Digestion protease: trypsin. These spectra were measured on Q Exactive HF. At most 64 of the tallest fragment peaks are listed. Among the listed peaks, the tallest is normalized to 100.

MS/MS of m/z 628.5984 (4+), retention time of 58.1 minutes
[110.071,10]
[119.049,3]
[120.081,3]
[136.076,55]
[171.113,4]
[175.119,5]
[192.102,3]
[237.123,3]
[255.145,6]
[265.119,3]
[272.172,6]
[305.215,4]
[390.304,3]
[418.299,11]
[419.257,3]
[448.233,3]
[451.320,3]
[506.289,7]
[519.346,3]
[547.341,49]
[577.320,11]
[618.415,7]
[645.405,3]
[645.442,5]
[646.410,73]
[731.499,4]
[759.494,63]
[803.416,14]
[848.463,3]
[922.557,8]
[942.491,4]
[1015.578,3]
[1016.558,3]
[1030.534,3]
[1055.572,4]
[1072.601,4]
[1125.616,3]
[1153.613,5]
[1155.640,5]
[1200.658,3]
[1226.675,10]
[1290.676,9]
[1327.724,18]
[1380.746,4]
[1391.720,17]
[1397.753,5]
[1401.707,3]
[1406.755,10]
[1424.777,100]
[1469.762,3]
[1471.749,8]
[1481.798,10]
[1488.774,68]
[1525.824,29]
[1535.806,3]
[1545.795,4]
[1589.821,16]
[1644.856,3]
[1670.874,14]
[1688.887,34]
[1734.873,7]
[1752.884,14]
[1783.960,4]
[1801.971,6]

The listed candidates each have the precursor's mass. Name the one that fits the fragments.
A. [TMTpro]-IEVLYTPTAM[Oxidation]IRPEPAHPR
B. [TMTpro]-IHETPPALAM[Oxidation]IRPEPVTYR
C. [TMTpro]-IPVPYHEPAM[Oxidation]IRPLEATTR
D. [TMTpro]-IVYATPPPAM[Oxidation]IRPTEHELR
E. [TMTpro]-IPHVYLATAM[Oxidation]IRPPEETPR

Answer A: [TMTpro]-IEVLYTPTAM[Oxidation]IRPEPAHPR. The counts of b and y ions that match are 16 for A, 2 for B, 2 for C, 2 for D and 3 for E.

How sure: confident, 99%
Peak labels:
immonium H 110.071
immonium Y 136.076
y1 175.119
internal YT-CO 237.123
y2-NH3 255.145
internal YT 265.119
y2 272.172
tag ion 305.215
a1 390.304
b1 418.299
a2 519.346
b2 547.341
y5 577.320
a3 618.415
b3 646.410
a4 731.499
b4 759.494
y7 803.416
b5 922.557
y8-NH3 942.491
b15^2 1016.558
y9-NH3 1055.572
y9 1072.601
y10-CH4SO 1155.640
y11-CH4SO 1226.675
y11 1290.676
y12-CH4SO 1327.724
y12 1391.720
y13-CH4SO 1424.777
y13-NH3 1471.749
y13 1488.774
y14-CH4SO 1525.824
y14 1589.821
y15-CH4SO 1688.887
y15-H2O 1734.873
y15 1752.884
y16-CH4SO 1801.971